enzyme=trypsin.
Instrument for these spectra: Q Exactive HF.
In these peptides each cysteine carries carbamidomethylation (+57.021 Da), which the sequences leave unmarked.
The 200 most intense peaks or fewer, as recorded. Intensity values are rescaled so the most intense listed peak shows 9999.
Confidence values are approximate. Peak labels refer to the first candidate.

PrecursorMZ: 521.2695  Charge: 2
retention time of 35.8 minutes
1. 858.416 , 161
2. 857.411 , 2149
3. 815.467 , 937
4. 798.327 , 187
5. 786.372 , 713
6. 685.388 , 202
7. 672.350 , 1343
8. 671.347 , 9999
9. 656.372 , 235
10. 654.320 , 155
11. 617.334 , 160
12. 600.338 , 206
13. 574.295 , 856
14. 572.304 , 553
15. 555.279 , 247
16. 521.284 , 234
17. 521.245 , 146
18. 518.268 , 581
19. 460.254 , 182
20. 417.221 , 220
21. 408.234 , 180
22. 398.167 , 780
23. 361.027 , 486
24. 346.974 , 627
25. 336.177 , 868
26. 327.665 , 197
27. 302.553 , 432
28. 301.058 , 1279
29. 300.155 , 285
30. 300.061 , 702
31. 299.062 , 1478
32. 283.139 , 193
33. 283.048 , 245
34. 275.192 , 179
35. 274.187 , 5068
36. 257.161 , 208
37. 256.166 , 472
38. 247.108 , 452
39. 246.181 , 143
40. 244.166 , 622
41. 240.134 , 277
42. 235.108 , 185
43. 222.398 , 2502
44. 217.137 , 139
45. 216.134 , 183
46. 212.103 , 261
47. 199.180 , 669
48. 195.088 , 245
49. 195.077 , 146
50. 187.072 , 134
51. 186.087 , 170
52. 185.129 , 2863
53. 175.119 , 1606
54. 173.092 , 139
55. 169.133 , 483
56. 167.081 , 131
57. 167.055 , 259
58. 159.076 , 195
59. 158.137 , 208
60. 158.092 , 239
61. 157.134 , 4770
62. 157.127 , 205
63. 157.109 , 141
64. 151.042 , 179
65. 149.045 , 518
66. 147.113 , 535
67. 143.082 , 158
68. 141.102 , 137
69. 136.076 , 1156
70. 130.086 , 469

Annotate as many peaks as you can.
y1 at 175.119; y2 at 274.187; y4 at 460.254; y5 at 574.295; y6 at 671.347; y6^2 at 336.177; y7 at 786.372; y8 at 857.411; b2 at 185.129; b3 at 256.166; y1-H2O at 157.109; y1-NH3 at 158.092; y2-NH3 at 257.161; y6-NH3 at 654.320; y6-NH3^2 at 327.665; a2 at 157.134; int AD-CO at 159.076; int NA at 186.087; int AD at 187.072; int PN at 212.103; int PNA at 283.139; int LAD at 300.155; int ADPN at 398.167; a2 13C at 158.137; y2 13C at 275.192; y6 13C at 672.350; y8 13C at 858.416

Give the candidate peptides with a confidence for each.
ALADPNADVR
ID confidence: 0.99

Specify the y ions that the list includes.
y1, y2, y4, y5, y6, y7 and y8.

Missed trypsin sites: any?
None.

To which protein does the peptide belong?
Translational activator GCN1 (KK1_011125, A0A151TXV6), residues 1201 to 1210.